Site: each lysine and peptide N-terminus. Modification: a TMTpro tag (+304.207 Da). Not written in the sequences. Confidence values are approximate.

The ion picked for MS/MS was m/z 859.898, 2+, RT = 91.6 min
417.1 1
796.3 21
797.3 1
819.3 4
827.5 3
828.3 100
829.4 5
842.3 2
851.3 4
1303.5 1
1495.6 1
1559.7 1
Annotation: 417.1 -> y3, 819.3 -> y7-H2O
Call: M(+15.99)TAEEM(+15.99)ASDELR
P(correct): 60%

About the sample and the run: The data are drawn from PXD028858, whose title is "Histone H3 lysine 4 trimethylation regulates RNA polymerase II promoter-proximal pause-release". Taxonomy: Mus musculus. Digest: trypsin. Instrument and fragmentation method: Orbitrap Fusion Lumos, CID. Fragment m/z values are accurate only to about 0.5.